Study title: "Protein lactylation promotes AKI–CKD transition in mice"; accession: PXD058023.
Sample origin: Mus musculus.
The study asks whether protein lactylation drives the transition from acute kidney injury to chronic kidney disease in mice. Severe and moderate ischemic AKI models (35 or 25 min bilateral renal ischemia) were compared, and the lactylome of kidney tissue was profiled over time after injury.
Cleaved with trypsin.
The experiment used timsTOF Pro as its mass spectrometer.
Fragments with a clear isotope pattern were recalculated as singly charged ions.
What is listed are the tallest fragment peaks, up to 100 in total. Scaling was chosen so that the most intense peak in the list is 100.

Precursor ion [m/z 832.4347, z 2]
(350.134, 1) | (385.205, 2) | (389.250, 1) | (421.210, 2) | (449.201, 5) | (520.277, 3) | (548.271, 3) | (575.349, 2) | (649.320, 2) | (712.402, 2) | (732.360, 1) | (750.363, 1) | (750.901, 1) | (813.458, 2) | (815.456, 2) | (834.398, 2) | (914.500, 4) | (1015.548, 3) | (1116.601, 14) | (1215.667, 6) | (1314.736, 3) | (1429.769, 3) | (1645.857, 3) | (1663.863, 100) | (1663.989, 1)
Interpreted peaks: 350.134 b3 | 385.205 internal ADVV | 389.250 y3 | 421.210 a4 | 449.201 b4 | 520.277 a5 | 548.271 b5 | 575.349 y4 | 649.320 b6 | 712.402 y5 | 732.360 b7-H2O | 750.363 b7 | 750.901 y13++ | 813.458 y6 | 914.500 y7 | 1015.548 y8 | 1116.601 y9 | 1215.667 y10 | 1314.736 y11 | 1429.769 y12 | 1663.863 parent
Call: YADVVTTTTHK[+58.0055]TLR
Match confidence: more likely than not